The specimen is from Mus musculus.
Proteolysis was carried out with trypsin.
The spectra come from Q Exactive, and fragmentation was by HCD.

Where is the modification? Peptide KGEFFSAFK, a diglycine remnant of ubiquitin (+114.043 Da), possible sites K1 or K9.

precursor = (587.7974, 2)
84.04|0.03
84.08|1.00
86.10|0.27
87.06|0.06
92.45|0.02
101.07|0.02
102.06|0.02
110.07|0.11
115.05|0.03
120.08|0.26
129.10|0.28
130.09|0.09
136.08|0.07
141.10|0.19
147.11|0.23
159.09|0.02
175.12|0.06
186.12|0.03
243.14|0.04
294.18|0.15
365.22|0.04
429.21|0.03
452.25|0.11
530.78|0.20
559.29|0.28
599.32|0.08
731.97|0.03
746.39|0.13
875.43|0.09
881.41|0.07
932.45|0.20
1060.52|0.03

y1 at 147.11, y2 at 294.18 and y8 at 932.45 will fit K1 but will not fit K9. The peptide is K(gg)GEFFSAFK; the site is K1.

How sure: 99%
Fragment ions: 147.11 -> y1, 294.18 -> y2, 365.22 -> y3, 452.25 -> y4, 599.32 -> y5, 746.39 -> y6, 875.43 -> y7, 932.45 -> y8, 429.21 -> b3, 881.41 -> b7, 129.10 -> y1-H2O, 130.09 -> y1-NH3, 84.04 -> imm(E-H2O), 84.08 -> imm(K-NH3), 102.06 -> imm(E), 120.08 -> imm(F)